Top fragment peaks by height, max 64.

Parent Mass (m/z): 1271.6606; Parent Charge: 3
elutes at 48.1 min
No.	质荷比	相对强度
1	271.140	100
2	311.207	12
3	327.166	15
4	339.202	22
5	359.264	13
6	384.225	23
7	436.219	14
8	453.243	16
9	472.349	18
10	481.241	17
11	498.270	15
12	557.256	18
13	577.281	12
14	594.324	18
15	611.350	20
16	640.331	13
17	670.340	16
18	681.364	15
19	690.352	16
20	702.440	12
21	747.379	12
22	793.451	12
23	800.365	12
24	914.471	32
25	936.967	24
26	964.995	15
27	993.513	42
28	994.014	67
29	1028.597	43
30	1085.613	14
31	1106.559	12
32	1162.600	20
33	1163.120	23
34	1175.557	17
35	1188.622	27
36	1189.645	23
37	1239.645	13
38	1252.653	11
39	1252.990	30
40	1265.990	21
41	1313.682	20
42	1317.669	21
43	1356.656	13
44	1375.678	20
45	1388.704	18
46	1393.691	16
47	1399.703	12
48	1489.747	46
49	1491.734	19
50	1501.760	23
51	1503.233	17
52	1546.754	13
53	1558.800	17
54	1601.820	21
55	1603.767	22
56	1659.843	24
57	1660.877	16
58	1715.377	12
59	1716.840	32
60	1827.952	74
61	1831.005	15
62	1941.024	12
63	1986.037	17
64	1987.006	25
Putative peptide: GNVINLSLGFSHPVDH[Carbamidomethyl]QLPAGITAEC[Carbamidomethyl]PTQTEIVLK
Confidence in the match: 0.50
Could also be: GNVINLSLGFSHPVD[Carbamidomethyl]HQLPAGITAEC[Carbamidomethyl]PTQTEIVLK, 0.20
Localization is not certain.
Precursor neutral mass: 3811.960 Da
Assigned peaks, assuming the first:
- b3, 271.140
- y17, 1827.952
- b18(2+) M+1, 994.014
- y13, 1489.747
- y9, 1028.597
- b18(2+), 993.513
- y17(2+), 914.471
- y34(3+) M+1, 1252.990
- y10, 1188.622
- b17(2+), 936.967
- y15, 1659.843
- y27(2+), 1501.760
- b4, 384.225
- int(QLP), 339.202
- y29(2+), 1601.820
- y11, 1317.669
- precursor-17(3+), 1265.990
- b6, 611.350
- b22(2+), 1162.600
- int(PTQTE), 557.256
- y12, 1388.704
- b6-17, 594.324
- y4, 472.349
- b18, 1986.037
- b5-17, 481.241
- int(PTQTEI), 670.340
- int(PTQ), 327.166
- b7-17, 681.364
- b5, 498.270
- y3, 359.264
- b12, 1239.645
- int(PVDH[Carbamidomethyl]QL), 747.379
- y18, 1941.024
- b8-18, 793.451
- y31(2+), 1715.377
- y25(2+), 1399.703
- y6, 702.440
- y34(3+), 1252.653

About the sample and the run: Recorded for this sample: method: data-dependent acquisition. The digesting enzyme was trypsin. Fragmentation was carried out by HCD.